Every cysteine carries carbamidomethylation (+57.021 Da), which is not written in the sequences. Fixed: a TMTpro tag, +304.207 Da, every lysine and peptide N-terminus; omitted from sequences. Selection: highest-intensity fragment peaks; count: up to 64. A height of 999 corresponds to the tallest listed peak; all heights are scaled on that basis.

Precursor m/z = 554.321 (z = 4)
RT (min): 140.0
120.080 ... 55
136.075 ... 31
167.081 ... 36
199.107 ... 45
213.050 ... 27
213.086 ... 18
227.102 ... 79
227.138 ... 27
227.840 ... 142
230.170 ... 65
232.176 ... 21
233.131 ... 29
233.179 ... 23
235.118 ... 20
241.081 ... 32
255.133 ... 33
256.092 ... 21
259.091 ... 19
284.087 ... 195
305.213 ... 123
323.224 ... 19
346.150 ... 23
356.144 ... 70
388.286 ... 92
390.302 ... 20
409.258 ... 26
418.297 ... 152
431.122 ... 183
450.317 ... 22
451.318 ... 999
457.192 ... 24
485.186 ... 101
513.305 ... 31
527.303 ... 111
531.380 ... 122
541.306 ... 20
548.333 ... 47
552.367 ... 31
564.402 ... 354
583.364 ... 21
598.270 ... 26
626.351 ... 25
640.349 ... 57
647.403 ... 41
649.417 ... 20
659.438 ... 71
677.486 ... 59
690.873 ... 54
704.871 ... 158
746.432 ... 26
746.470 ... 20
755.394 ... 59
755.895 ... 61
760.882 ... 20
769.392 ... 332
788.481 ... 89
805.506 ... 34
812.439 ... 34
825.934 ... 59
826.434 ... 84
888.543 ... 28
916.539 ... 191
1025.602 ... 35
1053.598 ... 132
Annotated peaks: y_1+ +K = 451.318, y_2+ +I = 564.402, y_3+ +L = 677.486, b_1+ +L = 418.297, b_2+ +I = 531.380, b_3+ +Q = 659.438, b_4+ +E = 788.481, b_5+ +Q = 916.539, b_6+ +H = 1053.598, b_6++ = 527.303, b_8++ +PE = 640.349, b_9++ +E = 704.871, b_10++ +E = 769.392, b_11++ +L = 825.934, b_10-NH3++ = 760.882, a_1+ = 390.302, a_5+ = 888.543, a_6+ = 1025.602, internal PE-CO = 199.107, internal PE = 227.102, internal HP = 235.118, internal EE-H2O = 241.081, internal EE = 259.091, internal PEE = 356.144, internal PEEE = 485.186, internal PEEEL = 598.270, whole tag = 305.213, b_11++ iso1 = 826.434
Best hit: LIQEQHPEEELIK (0.99)
Mods: only the fixed ones
Chemical formula: C87[13C]14H166N20[15N]4O30
Monoisotopic mass: 2213.2553 Da
From protein: Spectrin alpha chain, non-erythrocytic 1 (SPTAN1, Q13813)
Organism: Homo sapiens
Observed mass: 2213.255 Da

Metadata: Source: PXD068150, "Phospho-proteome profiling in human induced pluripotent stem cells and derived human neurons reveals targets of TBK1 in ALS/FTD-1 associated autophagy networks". Organism(s): Homo sapiens. The sample: method: TMTpro 18-plex, Orbitrap HCD MS2. The protease here was trypsin. Precursors were fragmented using HCD.